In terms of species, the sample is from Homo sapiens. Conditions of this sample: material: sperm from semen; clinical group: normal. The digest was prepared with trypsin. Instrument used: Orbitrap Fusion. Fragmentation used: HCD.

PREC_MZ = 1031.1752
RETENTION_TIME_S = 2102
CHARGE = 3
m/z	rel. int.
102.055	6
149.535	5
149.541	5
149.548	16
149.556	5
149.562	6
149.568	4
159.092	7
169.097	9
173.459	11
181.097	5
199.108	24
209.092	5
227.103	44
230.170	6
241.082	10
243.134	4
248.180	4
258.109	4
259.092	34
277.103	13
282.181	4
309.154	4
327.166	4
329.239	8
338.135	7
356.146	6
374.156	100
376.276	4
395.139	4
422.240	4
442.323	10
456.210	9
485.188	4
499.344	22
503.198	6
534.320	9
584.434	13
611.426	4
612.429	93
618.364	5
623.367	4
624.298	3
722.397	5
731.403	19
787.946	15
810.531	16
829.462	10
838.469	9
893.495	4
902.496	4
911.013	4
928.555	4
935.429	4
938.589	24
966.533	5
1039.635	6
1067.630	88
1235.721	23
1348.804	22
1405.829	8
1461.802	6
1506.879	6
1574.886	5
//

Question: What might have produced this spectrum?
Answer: [+229.1629]-VLGLPTQEPALGTTC[+57.0215]YASGWGSIEPEE (confident, 99%)

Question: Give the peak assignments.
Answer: 102.055 is Imm-E | 159.092 is Imm-W | 169.097 is internal PA | 181.097 is internal PT-H2O | 199.108 is internal PT | 209.092 is internal EP-H2O | 227.103 is internal EP | 230.170 is tag ion | 243.134 is internal IE | 258.109 is internal QE | 259.092 is y_2-H2O | 277.103 is y_2 | 282.181 is internal PAL | 309.154 is internal PTQ-H2O | 327.166 is internal PTQ | 329.239 is b_1 | 356.146 is y_3-H2O | 374.156 is y_3 | 395.139 is internal C[+57.0215]YA | 442.323 is b_2 | 456.210 is internal PTQE | 485.188 is y_4-H2O | 499.344 is b_3 | 503.198 is y_4 | 584.434 is a_4 | 612.429 is b_4 | 624.298 is internal PTQEPA | 810.531 is b_6 | 938.589 is b_7 | 1039.635 is a_8 | 1067.630 is b_8 | 1235.721 is b_10 | 1348.804 is b_11 | 1405.829 is b_12 | 1506.879 is b_13

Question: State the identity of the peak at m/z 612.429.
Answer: For m/z 612.429, the assignment is b_4: the first 4 residues (VLGL), charge 1+.